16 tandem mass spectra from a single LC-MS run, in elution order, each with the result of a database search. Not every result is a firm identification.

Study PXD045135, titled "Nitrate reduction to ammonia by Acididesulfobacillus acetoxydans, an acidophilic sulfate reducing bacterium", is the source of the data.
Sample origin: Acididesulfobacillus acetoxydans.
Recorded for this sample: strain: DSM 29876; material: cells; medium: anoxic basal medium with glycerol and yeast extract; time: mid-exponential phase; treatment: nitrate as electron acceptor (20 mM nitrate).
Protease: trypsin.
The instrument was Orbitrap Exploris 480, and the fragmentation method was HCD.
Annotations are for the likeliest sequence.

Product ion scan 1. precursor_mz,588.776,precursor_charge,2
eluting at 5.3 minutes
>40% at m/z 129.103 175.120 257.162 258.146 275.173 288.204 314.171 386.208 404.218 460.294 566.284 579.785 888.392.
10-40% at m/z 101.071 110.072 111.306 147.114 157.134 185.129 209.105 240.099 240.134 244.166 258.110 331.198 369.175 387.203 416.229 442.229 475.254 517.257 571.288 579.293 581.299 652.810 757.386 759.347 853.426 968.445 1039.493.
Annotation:
m/z 175.12: y1
m/z 853.43: y8
m/z 968.45: y9
m/z 1039.49: y10
m/z 209.11: b2
m/z 101.07: imm Q
m/z 110.07: imm H
Proposed peptide: HADAGYTSAQR - 90%
Formula: C48H73N17O18
Organism: Acididesulfobacillus acetoxydans

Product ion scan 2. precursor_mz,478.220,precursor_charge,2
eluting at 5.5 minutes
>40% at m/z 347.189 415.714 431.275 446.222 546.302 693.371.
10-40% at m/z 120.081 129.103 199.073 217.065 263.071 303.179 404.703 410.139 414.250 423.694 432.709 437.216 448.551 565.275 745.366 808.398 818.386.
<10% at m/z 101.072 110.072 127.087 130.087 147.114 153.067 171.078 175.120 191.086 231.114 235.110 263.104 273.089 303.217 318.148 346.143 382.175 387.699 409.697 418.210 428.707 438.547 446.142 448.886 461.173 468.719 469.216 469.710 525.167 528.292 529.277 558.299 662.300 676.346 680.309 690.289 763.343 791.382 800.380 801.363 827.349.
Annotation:
m/z 147.11: y1
m/z 303.22: y2
m/z 431.28: y3
m/z 546.30: y4
m/z 693.37: y5
m/z 347.19: y5^2
m/z 808.40: y6
m/z 404.70: y6^2
m/z 263.07: b2
m/z 410.14: b3
m/z 525.17: b4
m/z 129.10: y1-H2O
m/z 130.09: y1-NH3
m/z 414.25: y3-NH3
m/z 528.29: y4-H2O
m/z 529.28: y4-NH3
m/z 676.35: y5-NH3
m/z 199.07: b2-CH4SO
m/z 346.14: b3-CH4SO
m/z 446.22: p-CH4SO^2
m/z 469.22: p-H2O^2
m/z 469.71: p-NH3^2
m/z 235.11: int(DF-CO)
m/z 263.10: int(DF)
m/z 101.07: imm Q
m/z 120.08: imm F
Proposed peptide: M[Oxidation]DFDQRK - 99%
Formula: C39H62N12O14S
Organism: Acididesulfobacillus acetoxydans

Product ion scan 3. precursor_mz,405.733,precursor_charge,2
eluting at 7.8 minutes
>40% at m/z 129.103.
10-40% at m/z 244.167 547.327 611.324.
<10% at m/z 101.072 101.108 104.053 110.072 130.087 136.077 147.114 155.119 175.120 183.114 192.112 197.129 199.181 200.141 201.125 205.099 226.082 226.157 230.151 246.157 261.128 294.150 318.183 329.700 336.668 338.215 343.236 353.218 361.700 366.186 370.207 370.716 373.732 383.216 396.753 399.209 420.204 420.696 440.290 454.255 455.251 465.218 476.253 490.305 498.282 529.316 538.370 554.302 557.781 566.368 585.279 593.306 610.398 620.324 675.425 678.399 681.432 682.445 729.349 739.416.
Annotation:
m/z 147.11: y1
m/z 294.15: y2
m/z 554.30: y4
m/z 611.32: y5
m/z 739.42: y6
m/z 370.21: y6^2
m/z 200.14: b2
m/z 129.10: y1-H2O
m/z 130.09: y1-NH3
m/z 230.15: y2-CH4SO
m/z 490.31: y4-CH4SO
m/z 547.33: y5-CH4SO
m/z 675.43: y6-CH4SO
m/z 338.22: y6-CH4SO^2
m/z 361.70: y6-NH3^2
m/z 183.11: b2-NH3
m/z 373.73: p-CH4SO^2
m/z 318.18: int(GFL)
m/z 465.22: int(GFLM[Oxidation])
m/z 101.11: imm K
m/z 104.05: imm M
Proposed peptide: AKGFLM[Oxidation]K - 99%
Formula: C37H63N9O9S
Organism: Acididesulfobacillus acetoxydans
Likely interfering peptide: KAGIPVPK (2+, m/z 405.27): y2 244.17, y3 343.24, y4 440.29, b6 566.37, y6 610.40, y7 681.43

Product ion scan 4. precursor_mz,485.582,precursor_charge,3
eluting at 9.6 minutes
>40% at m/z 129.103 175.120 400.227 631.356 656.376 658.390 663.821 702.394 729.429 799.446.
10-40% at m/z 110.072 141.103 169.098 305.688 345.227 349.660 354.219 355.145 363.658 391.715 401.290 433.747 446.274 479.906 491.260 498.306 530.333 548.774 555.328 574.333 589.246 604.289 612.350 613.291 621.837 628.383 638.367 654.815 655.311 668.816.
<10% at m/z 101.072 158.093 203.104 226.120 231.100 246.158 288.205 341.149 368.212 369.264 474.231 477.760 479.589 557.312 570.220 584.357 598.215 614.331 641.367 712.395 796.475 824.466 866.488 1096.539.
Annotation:
m/z 175.12: y1
m/z 288.21: y2
m/z 401.29: y3
m/z 530.33: y4
m/z 658.39: y5
m/z 729.43: y6
m/z 866.49: y7
m/z 433.75: y7^2
m/z 491.26: y8^2
m/z 1096.54: y9
m/z 548.77: y9^2
m/z 613.29: y10^2
m/z 663.82: y11^2
m/z 589.25: b5
m/z 363.66: b6^2
m/z 158.09: y1-NH3
m/z 641.37: y5-NH3
m/z 712.40: y6-NH3
m/z 604.29: y10-H2O^2
m/z 654.82: y11-H2O^2
m/z 655.31: y11-NH3^2
m/z 355.15: b6-NH3^2
m/z 479.91: p-NH3^3
m/z 203.10: int(TE-CO)
m/z 231.10: int(TE)
m/z 101.07: imm Q
m/z 110.07: imm H
Proposed peptide: KTEDDHAQELLR - 99%
Formula: C60H99N19O23
Organism: Acididesulfobacillus acetoxydans
Likely interfering peptide: RVLEGTPAGQTVAR (3+, m/z 485.61): y2 246.16, y3 345.23, b3 369.26, y4 446.27, b4 498.31, b5 555.33, y5 574.33, y6 631.36, b6 656.38, y7 702.39, y8 799.45, b8 824.47

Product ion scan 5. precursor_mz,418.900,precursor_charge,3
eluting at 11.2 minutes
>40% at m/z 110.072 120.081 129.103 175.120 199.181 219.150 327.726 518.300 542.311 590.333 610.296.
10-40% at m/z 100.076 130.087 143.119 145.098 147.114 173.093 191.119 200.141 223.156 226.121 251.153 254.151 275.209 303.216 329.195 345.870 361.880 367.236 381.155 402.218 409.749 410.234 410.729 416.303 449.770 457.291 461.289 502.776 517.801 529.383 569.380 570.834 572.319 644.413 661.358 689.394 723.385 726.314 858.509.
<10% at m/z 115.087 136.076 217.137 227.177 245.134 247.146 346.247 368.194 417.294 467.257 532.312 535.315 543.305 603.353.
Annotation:
m/z 175.12: y1
m/z 303.22: y2
m/z 416.30: y3
m/z 529.38: y4
m/z 644.41: y5
m/z 409.75: y7^2
m/z 467.26: y8^2
m/z 502.78: y9^2
m/z 251.15: b2
m/z 726.31: b7
m/z 200.14: y3-NH3^2
m/z 223.16: a2
m/z 110.07: imm H
Proposed peptide: HIADSSDLLKR - 99%
Formula: C53H91N17O18
Organism: Acididesulfobacillus acetoxydans

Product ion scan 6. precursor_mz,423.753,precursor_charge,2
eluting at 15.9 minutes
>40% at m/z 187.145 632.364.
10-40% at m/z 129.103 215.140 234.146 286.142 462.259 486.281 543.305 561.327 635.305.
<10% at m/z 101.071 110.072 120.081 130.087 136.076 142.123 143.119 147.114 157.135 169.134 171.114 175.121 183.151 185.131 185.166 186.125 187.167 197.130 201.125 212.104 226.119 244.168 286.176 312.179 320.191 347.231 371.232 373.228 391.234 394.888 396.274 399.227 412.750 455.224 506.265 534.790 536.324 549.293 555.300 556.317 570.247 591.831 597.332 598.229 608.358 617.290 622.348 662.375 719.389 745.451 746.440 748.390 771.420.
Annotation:
m/z 147.11: y1
m/z 234.15: y2
m/z 347.23: y3
m/z 462.26: y4
m/z 561.33: y5
m/z 632.36: y6
m/z 745.45: y7
m/z 373.23: y7^2
m/z 215.14: b2
m/z 286.18: b3
m/z 129.10: y1-H2O
m/z 130.09: y1-NH3
m/z 197.13: b2-H2O
m/z 187.15: a2
m/z 143.12: int(AV-CO)
m/z 157.14: int(LA-CO)
m/z 171.11: int(AV)
m/z 185.13: int(LA)
m/z 201.13: int(LS)
m/z 286.14: int(AVD)
m/z 399.23: int(LAVD)
Proposed peptide: TLAVDLSK - 99%
Formula: C37H67N9O13
Organism: Acididesulfobacillus acetoxydans
Likely interfering peptide: VIEDFPK (2+, m/z 424.23): y2 244.17, y3 391.23, y4 506.27, y5 635.31, y6 748.39

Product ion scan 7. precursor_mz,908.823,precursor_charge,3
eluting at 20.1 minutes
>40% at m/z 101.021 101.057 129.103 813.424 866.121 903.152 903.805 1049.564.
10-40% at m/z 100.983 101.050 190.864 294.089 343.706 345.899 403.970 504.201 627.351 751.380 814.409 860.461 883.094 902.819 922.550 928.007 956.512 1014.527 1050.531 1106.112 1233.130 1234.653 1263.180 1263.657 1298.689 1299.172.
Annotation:
m/z 928.01: y18^2
m/z 956.51: y19^2
m/z 1049.56: y21^2
m/z 1106.11: y22^2
m/z 1234.65: y24^2
m/z 1263.18: y25^2
m/z 1298.69: y26^2
m/z 866.12: y26^3
m/z 627.35: b6
m/z 813.42: b8
m/z 1233.13: b25^2
m/z 129.10: y1-H2O
m/z 902.82: p-H2O^3
m/z 903.15: p-NH3^3
Proposed peptide: KAGEQLADGGLSPMVGRDEKGPTAVLK - 90%
Formula: C116H198N34O39S
Organism: Acididesulfobacillus acetoxydans

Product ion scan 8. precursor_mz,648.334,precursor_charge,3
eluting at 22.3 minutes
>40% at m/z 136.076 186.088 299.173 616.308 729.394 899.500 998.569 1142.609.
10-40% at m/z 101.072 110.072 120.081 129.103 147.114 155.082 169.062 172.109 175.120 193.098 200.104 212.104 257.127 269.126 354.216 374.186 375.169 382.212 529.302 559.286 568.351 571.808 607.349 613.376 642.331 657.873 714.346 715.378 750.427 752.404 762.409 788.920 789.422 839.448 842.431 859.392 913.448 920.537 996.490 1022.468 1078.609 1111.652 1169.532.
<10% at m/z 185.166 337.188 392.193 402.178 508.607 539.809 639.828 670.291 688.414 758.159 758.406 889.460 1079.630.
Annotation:
m/z 147.11: y1
m/z 752.40: y6
m/z 889.46: y7
m/z 1142.61: y10
m/z 571.81: y10^2
m/z 762.41: y14^2
m/z 200.10: b2
m/z 257.13: b3
m/z 129.10: y1-H2O
m/z 1078.61: y10-CH4SO
m/z 539.81: y10-CH4SO^2
m/z 402.18: b4-H2O
m/z 101.07: a1
m/z 172.11: a2
m/z 642.33: p-H2O^3
m/z 269.13: int(PNG)
m/z 375.17: int(YPN)
m/z 382.21: int(PNGL)
m/z 110.07: imm H
m/z 136.08: imm Y
Proposed peptide: QAGYPNGLPGVHPM[Oxidation]VYVK - 90%
Formula: C89H135N23O24S
Organism: Acididesulfobacillus acetoxydans
Likely interfering peptide: GQIVGLLGPNGSGK (2+, m/z 648.87): b2 186.09, b3 299.17, y6 559.29, b6 568.35, y7 616.31, y8 729.39, y10 899.50, y11 998.57, y12 1111.65

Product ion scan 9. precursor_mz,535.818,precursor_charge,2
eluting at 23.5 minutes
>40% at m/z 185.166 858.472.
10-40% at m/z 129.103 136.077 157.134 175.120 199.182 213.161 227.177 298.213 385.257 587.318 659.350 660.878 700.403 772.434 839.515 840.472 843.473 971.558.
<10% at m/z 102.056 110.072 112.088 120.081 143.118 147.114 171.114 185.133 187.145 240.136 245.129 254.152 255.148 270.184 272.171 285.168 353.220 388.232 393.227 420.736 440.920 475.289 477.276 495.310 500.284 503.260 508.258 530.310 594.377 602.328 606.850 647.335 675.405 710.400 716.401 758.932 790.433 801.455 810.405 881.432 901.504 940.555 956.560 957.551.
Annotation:
m/z 175.12: y1
m/z 272.17: y2
m/z 385.26: y3
m/z 500.28: y4
m/z 587.32: y5
m/z 700.40: y6
m/z 801.46: y7
m/z 858.47: y8
m/z 971.56: y9
m/z 213.16: b2
m/z 270.18: b3
m/z 255.15: y2-NH3
m/z 420.74: y8-H2O^2
m/z 477.28: y9-H2O^2
m/z 353.22: b4-H2O
m/z 185.17: a2
m/z 143.12: int(LG-CO)
m/z 171.11: int(LG)
m/z 112.09: imm R-NH3
Proposed peptide: VLGTLSDIPR - 99%
Formula: C47H83N13O15
Organism: Acididesulfobacillus acetoxydans

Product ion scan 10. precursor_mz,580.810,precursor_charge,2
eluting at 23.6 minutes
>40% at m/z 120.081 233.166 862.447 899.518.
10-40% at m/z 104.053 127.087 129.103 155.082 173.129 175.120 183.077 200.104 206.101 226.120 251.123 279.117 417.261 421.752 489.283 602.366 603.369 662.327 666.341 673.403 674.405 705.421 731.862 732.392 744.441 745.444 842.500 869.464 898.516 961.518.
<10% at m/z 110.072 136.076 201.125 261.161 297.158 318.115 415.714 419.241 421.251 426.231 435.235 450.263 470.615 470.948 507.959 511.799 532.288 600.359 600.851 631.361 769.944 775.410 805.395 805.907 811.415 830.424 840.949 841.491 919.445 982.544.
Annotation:
m/z 175.12: y1
m/z 419.24: y3
m/z 662.33: y5
m/z 775.41: y6
m/z 862.45: y7
m/z 961.52: y8
m/z 200.10: b2
m/z 183.08: b2-NH3
m/z 120.08: imm F
Proposed peptide: AQVSLQDFPR - 99%
Formula: C51H81N15O16
Organism: Acididesulfobacillus acetoxydans
Likely interfering peptide: FIGPAAISQVR (2+, m/z 579.84): b2 261.16, y4 489.28, y5 602.37, y6 673.40, y7 744.44, y8 841.49, y9 898.52

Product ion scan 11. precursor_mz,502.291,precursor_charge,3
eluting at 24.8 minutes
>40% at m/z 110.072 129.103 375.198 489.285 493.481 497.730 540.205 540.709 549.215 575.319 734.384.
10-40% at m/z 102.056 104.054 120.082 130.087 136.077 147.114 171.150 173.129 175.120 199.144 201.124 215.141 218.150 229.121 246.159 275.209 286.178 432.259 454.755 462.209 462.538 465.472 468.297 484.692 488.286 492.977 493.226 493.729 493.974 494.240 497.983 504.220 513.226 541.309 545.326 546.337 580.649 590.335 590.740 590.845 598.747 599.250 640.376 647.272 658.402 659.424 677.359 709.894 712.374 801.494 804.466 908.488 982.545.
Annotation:
m/z 175.12: y1
m/z 432.26: y4
m/z 489.29: y5
m/z 590.34: y6
m/z 677.36: y7
m/z 734.38: y8
m/z 658.40: b6
m/z 104.05: imm M
Proposed peptide: MKTLAILGSTGSIGR - 90%
Formula: C64H117N19O20S
Organism: Acididesulfobacillus acetoxydans

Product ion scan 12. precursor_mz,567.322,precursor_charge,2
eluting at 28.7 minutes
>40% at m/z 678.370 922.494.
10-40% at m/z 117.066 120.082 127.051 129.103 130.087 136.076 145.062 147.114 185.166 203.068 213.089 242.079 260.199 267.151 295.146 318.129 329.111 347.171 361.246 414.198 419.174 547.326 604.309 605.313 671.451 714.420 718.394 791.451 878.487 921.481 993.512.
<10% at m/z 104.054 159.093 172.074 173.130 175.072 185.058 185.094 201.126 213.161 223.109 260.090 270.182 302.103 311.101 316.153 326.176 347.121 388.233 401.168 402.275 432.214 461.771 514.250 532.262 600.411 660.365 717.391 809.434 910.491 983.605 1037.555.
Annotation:
m/z 388.23: y4
m/z 604.31: y6
m/z 717.39: y7
m/z 921.48: y9
m/z 213.16: b2
m/z 270.18: b3
m/z 185.17: a2
m/z 120.08: imm F
Proposed peptide: VLGFITDVGGR - 90%
Formula: C51H84N14O15

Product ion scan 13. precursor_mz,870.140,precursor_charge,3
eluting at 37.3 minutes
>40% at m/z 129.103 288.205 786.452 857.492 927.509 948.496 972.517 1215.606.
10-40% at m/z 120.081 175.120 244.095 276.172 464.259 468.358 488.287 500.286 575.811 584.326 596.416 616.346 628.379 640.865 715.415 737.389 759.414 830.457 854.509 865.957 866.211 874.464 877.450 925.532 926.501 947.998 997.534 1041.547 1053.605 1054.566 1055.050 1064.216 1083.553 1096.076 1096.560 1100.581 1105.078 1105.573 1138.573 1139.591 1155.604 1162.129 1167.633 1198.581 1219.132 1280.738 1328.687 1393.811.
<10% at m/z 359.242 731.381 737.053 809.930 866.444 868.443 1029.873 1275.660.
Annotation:
m/z 175.12: y1
m/z 288.21: y2
m/z 359.24: y3
m/z 488.29: y4
m/z 616.35: y5
m/z 715.42: y6
m/z 786.45: y7
m/z 857.49: y8
m/z 972.52: y9
m/z 1100.58: y10
m/z 1215.61: y11
m/z 1328.69: y12
m/z 468.36: b4
m/z 596.42: b5
m/z 854.51: b7
m/z 925.53: b8
m/z 1053.61: b9
m/z 1167.63: b10
m/z 584.33: b10^2
m/z 1280.74: b11
m/z 640.87: b11^2
m/z 1393.81: b12
m/z 1083.55: y10-NH3
m/z 1198.58: y11-NH3
m/z 575.81: b10-NH3^2
m/z 244.10: int(DQ)
Proposed peptide: KILIQEEAQNLIDQDAAVQEAIR - 99%
Formula: C112H190N32O39
Organism: Acididesulfobacillus acetoxydans
Likely interfering peptide: FKDKELDFSRIPAAEFVNTINNPAMKPDIR (4+, m/z 869.96): b2 276.17, y4 500.29, y5 628.38, y7 830.46, y8 927.51, y10 1155.60

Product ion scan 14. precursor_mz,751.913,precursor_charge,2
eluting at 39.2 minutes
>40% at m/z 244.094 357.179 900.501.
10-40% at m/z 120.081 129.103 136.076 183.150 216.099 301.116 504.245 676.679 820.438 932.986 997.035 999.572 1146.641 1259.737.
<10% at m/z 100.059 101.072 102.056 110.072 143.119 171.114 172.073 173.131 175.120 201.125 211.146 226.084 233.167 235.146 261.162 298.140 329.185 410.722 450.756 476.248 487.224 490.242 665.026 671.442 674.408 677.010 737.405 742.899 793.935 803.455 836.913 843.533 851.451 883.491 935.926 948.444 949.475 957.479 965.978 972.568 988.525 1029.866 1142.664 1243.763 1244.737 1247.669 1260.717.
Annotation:
m/z 175.12: y1
m/z 674.41: y6
m/z 803.46: y7
m/z 900.50: y8
m/z 450.76: y8^2
m/z 999.57: y9
m/z 1146.64: y10
m/z 1259.74: y11
m/z 244.09: b2
m/z 357.18: b3
m/z 504.25: b4
m/z 226.08: b2-H2O
m/z 487.22: b4-NH3
m/z 216.10: a2
m/z 329.19: a3
m/z 742.90: p-H2O^2
m/z 233.17: int(IF-CO)
m/z 261.16: int(IF)
m/z 102.06: imm E
m/z 120.08: imm F
Proposed peptide: NEIFVPEMLIAAR - 99%
Formula: C68H111N17O19S
Organism: Acididesulfobacillus acetoxydans

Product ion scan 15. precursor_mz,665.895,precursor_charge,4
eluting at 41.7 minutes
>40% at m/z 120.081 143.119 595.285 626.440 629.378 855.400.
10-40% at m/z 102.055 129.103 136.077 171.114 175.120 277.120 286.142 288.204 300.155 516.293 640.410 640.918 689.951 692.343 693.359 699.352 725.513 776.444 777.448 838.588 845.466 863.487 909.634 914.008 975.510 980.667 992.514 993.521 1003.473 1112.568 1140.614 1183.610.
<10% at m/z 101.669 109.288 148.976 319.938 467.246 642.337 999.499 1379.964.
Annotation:
m/z 175.12: y1
m/z 626.44: y5
m/z 725.51: y6
m/z 838.59: y7
m/z 909.63: y8
m/z 980.67: y9
m/z 640.41: y12^2
m/z 689.95: y13^2
m/z 171.11: b2
m/z 1183.61: b12
m/z 143.12: a2
m/z 286.14: int(VAD)
m/z 640.92: y12^2 M+1
Proposed peptide: AVTLTHVDTSTGVVADLAALVPIIKR - 90%
Formula: C119H206N32O36
Organism: Acididesulfobacillus acetoxydans
Likely interfering peptide: THNLEPYFESFINNLR (3+, m/z 665.34): y2 288.20, y4 516.29, b5 595.29, y5 629.38, b6 692.34, y6 776.44, b7 855.40

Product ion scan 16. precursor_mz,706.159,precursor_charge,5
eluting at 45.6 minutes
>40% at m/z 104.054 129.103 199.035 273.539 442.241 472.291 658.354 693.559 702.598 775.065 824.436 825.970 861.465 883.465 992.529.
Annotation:
m/z 472.29: y4
m/z 658.35: y6
m/z 883.47: y8
m/z 442.24: y8^2
m/z 104.05: imm M
Proposed peptide: M[Oxidation]GVGQYFHKTPDDFIKEVLHIGDPQADPTVR - 60%